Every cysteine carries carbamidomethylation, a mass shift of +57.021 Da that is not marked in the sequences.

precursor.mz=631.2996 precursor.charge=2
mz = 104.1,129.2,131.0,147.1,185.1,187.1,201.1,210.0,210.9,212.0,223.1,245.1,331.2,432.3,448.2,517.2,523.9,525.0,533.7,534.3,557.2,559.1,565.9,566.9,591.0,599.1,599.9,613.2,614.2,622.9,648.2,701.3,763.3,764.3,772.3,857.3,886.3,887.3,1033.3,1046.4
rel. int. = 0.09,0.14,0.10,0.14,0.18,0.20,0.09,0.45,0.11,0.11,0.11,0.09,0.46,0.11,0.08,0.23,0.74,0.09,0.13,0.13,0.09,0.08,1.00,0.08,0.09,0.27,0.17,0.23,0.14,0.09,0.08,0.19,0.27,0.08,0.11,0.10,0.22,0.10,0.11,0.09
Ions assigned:
- y1 +K, 147.1
- y3 +PS, 331.2
- y5 +GE, 517.2
- y7 +AL, 701.3
- y8 +A, 772.3
- y9 +N, 886.3
- y10 +M[Oxidation], 1033.3
- y11 2+ +P, 565.9
- y6-NH3, 613.2
- a2, 201.1
- y9 M+1, 887.3
Shortlist: {"MPM[Oxidation]NAALGEPSK": "fairly confident", "M[Oxidation]PMNAALGEPSK": "doubtful"}
Calculated mass: 1260.5842 Da
Mass error: +0.3 ppm
Explained intensity: 39%
Bond coverage: 8 of 11
Organism: Homo sapiens
Measured neutral mass: 1260.585 Da
Order taken from the database: A6-L7, G8-E9, P10-S11

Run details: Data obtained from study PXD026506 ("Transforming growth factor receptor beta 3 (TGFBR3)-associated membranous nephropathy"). Organism(s): Homo sapiens. Sample details: extract: protein G immunoprecipitation of immune complexes. Protease used: trypsin. Spectra from Orbitrap Fusion Lumos. Fragment tolerance: 0.5 m/z.